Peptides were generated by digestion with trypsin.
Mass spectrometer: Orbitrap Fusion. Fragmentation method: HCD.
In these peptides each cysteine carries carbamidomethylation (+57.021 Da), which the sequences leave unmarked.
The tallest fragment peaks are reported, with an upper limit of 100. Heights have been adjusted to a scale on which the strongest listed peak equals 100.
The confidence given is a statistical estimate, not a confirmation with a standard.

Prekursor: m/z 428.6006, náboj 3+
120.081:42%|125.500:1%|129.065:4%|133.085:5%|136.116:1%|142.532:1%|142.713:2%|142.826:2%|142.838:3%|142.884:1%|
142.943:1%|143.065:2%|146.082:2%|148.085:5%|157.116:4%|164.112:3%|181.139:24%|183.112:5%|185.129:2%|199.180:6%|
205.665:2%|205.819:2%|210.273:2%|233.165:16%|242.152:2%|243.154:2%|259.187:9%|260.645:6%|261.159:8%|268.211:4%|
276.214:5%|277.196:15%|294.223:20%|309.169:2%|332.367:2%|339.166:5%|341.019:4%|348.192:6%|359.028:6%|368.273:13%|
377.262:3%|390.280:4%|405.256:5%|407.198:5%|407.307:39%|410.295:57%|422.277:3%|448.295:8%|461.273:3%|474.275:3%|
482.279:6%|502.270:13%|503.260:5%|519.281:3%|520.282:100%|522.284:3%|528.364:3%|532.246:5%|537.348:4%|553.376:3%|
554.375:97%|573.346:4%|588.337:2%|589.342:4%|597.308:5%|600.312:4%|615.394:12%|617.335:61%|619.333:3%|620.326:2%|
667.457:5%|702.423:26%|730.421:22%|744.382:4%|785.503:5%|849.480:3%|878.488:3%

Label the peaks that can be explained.
181.139 y1 +R(+6)
294.223 y2 +I
407.307 y3 +I
554.375 y4 +F
667.457 y5 +L
276.214 b2 +IR(+6)
405.256 b3 +E
520.282 b4 +D
260.645 b4(2+)
617.335 b5 +P
309.169 b5(2+)
730.421 b6 +L
164.112 y1-NH3
277.196 y2-NH3
390.280 y3-NH3
537.348 y4-NH3
259.187 b2-NH3
502.270 b4-H2O
503.260 b4-NH3
600.312 b5-NH3
377.262 a3
589.342 a5
702.423 a6
233.165 int(LF-CO)
261.159 int(LF)
407.198 int(R(+6)ED)
120.081 immonium F

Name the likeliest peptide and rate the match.
IR(+6)EDPLFIIR(+6) - 0.99

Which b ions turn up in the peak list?
b2, b3, b4, b5 and b6.